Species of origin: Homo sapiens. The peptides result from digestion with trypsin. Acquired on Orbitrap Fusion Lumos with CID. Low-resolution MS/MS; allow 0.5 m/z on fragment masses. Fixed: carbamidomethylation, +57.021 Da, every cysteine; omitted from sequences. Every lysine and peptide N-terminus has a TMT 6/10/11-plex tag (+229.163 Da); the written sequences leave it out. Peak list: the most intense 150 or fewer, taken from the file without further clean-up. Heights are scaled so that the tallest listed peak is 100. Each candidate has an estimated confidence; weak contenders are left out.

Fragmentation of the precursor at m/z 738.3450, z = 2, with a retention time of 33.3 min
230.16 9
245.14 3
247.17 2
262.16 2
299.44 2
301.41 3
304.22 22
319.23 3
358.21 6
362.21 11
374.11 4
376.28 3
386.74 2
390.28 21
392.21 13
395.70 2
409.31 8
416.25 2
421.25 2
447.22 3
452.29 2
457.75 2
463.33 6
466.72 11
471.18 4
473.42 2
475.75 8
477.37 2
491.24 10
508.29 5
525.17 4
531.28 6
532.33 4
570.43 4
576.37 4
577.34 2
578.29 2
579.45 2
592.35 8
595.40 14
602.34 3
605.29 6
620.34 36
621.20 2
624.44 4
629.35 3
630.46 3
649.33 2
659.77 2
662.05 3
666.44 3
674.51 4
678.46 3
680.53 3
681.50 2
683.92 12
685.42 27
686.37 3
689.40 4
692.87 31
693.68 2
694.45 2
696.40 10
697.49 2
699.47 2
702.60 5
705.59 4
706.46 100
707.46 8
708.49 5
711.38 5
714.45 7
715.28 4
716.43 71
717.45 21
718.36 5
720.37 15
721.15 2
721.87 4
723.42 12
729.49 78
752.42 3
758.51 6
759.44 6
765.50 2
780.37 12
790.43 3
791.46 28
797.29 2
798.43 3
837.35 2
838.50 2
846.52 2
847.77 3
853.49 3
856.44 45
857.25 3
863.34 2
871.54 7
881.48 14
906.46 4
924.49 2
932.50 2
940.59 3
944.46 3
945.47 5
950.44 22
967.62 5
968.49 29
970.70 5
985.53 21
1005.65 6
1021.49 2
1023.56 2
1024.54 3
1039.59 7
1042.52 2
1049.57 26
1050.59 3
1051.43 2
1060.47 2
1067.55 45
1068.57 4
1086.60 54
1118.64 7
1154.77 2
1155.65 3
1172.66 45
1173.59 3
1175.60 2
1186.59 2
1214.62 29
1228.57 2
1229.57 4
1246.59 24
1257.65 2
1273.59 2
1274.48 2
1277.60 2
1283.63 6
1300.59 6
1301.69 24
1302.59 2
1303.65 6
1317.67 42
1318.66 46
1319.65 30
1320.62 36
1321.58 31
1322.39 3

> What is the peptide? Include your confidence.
{"CTECTSVFSR": 0.99}

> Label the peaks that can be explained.
y2 (262.16); y3 (409.31); y4 (508.29); y5 (595.40); y6 (696.40); y7 (856.44); y8 (985.53); y9 (1086.60); b1 (390.28); b2 (491.24); b3 (620.34); b4 (780.37); b5 (881.48); b6 (968.49); b7 (1067.55); b8 (1214.62); b9 (1301.69); y3-NH3 (392.21); y6-H2O (678.46); y7-H2O (838.50); b3-H2O (602.34); b6-H2O (950.44); b7-H2O (1049.57); b9-H2O (1283.63); a1 (362.21); a2 (463.33); a3 (592.35); a4 (752.42); p-H2O(2+) (729.49); b3+i (621.20); y6+i (697.49); y7+i (857.25); b7-H2O+i (1050.59); b9+i (1302.59)

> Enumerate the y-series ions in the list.
y2, y3, y4, y5, y6, y7, y8 and y9.

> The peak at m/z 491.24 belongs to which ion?
The peak at m/z 491.24 is assigned to b2, which represents the first 2 residues (CT), charge 1+.

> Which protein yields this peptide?
Cytosolic Fe-S cluster assembly factor NUBP2 (NUBP2, Q9Y5Y2), residues 199 to 208.

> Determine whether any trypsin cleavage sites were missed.
None were missed.